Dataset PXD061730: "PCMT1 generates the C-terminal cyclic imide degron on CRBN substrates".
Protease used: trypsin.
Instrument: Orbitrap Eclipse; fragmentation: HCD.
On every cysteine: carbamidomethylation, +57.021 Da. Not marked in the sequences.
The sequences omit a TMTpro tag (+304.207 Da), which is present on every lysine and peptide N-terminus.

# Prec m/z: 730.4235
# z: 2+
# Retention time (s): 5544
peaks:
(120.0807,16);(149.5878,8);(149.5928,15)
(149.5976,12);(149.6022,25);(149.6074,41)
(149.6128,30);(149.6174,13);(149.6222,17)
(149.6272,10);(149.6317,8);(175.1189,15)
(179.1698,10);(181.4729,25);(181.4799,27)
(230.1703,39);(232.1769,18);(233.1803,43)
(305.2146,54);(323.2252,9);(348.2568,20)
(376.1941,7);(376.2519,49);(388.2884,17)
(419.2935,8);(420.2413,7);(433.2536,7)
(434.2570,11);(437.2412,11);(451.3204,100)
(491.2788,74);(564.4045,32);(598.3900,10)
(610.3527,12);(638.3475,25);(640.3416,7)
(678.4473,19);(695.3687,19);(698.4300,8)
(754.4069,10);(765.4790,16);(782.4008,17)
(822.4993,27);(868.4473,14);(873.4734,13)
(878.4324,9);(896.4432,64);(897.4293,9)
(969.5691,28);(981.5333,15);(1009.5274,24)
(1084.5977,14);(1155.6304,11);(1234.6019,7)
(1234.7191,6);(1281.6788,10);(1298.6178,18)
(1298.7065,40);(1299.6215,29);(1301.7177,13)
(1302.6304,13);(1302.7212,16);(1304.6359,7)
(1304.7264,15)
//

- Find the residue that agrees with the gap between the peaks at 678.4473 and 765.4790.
  The interval measures 87.0317 and matches serine (S), residue mass 87.0320.

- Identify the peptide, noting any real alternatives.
  ADFGSNIK
Estimated confidence: 0.99

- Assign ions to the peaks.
  120.08 imm F; 305.21 cleaved tag; 348.26 a1; 376.25 b1; 451.32 y1; 491.28 b2; 564.40 y2; 610.35 a3; 638.35 b3; 678.45 y3; 695.37 b4; 754.41 a5; 765.48 y4; 782.40 b5; 822.50 y5; 868.45 a6; 878.43 b6-18; 896.44 b6; 969.57 y6; 981.53 a7; 1009.53 b7; 1084.60 y7